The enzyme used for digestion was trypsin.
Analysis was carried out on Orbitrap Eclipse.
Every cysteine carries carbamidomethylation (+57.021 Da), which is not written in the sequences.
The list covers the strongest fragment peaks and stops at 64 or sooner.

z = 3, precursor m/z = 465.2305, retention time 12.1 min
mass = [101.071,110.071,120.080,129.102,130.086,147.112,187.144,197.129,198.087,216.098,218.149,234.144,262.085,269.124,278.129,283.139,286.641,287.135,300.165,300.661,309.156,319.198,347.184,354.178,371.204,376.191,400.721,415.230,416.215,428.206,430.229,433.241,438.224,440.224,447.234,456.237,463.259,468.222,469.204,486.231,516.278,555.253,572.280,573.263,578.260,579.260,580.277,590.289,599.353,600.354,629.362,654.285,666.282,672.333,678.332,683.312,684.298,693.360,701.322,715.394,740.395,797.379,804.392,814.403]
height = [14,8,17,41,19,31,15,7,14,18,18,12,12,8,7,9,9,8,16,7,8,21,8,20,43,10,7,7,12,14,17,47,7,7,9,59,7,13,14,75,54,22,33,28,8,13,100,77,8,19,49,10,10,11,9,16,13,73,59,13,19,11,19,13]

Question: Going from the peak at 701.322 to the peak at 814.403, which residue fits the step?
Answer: A difference of 113.081 is observed; it matches leucine or isoleucine (L/I), residue mass 113.084.

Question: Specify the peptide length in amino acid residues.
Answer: Residue count: 13.

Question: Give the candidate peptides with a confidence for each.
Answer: KGNADSQLM(ox)NTAK (near certain)

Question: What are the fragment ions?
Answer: {"101.071": "imm Q", "129.102": "y1-H2O+", "130.086": "y1-NH3+", "147.112": "y1+", "198.087": "internal-SQ-H2O", "216.098": "internal-SQ", "218.149": "y2+", "262.085": "internal-M(ox)N", "278.129": "b6-H2O++", "283.139": "b3-NH3+", "287.135": "b6++", "300.165": "b3+", "319.198": "y3+", "347.184": "y6++", "354.178": "b4-NH3+", "371.204": "b4+", "415.230": "y4-H2O+", "416.215": "y4-NH3+", "433.241": "y4+", "468.222": "b5-H2O+", "469.204": "b5-NH3+", "486.231": "b5+", "516.278": "y5-CH4SO+", "555.253": "b6-H2O+", "573.263": "b6+", "580.277": "y5+", "629.362": "y6-CH4SO+", "683.312": "b7-H2O+", "684.298": "b7-NH3+", "693.360": "y6+", "701.322": "b7+", "797.379": "b8-NH3+", "804.392": "y7-NH3+", "814.403": "b8+"}